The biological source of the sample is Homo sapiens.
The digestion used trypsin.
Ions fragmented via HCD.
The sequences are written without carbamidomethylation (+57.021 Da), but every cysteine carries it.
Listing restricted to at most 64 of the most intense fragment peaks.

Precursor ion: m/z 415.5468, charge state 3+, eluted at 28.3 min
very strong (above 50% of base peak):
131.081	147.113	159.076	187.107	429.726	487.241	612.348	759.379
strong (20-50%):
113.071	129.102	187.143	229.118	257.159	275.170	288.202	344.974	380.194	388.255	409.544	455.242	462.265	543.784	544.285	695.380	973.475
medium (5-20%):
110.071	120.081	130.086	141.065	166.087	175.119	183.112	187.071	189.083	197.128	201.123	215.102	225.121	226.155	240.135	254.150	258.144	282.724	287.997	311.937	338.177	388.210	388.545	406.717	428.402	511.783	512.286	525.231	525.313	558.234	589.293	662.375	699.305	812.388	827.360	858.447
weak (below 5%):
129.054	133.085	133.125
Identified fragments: y8^2 at 487.241; a2 at 131.081; b2 at 159.076; int. DV-CO at 187.107; y5 at 612.348; y6 at 759.379; y1 at 147.113; y7^2 at 429.726; y9^2 13C at 544.285; int. LD at 229.118; y9^2 at 543.784; y6-CH4SO at 695.380; p-H2O^3 at 409.544; y1-H2O at 129.102; y8 at 973.475; y6^2 at 380.194; y8-CH4SO^2 at 455.242; y2 at 275.170; y3 at 388.255; y2-H2O at 257.159; y2-NH3 at 258.144; y7 at 858.447; b3-H2O at 254.150; int. LD-CO at 201.123; y1-NH3 at 130.086; y4 at 525.313; int. DV at 215.102; b2-H2O at 141.065; y9-CH4SO^2 13C at 512.286; y9-CH4SO^2 at 511.783; Imm-H at 110.071
Candidate peptides:
1) GTLDVM(ox)SHIQK | secure, 99%
PTMs: oxidation on M6; Chemical formula: C52H89N15O18S; Share of listed intensity explained: 73%; Cleavages seen: 9 of 10; Protein: GPI alpha-1,2-mannosyltransferase 3 (PIGB, Q92521); Order not fixed by the main ion series: G1-T2